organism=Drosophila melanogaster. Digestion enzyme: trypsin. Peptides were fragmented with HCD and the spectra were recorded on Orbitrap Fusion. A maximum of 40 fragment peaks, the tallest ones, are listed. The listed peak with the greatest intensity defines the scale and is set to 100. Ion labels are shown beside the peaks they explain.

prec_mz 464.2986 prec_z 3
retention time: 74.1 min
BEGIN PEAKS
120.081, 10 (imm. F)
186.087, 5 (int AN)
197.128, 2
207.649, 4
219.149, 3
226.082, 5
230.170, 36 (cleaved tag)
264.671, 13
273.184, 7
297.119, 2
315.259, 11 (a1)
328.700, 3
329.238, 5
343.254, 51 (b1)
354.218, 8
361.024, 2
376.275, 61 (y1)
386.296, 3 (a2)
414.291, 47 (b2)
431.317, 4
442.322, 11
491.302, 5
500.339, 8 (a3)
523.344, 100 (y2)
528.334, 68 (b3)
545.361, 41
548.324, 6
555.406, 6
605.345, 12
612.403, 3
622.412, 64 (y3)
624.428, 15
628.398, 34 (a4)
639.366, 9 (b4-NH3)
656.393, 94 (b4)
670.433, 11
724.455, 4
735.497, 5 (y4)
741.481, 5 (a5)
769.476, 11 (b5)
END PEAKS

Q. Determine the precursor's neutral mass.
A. 1389.874 Da, i.e. (m/z − 1.00728) × 3.

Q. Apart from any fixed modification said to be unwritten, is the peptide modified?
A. Yes. On the peptide: a TMT 6/10/11-plex tag on the N-terminus and a TMT 6/10/11-plex tag on K8.

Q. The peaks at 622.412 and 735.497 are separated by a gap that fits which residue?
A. A residue mass of 113.084, that of leucine or isoleucine (L/I), matches the observed gap of 113.085.

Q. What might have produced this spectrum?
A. [+229.1629]-IANQIVFK[+229.1629] 0.99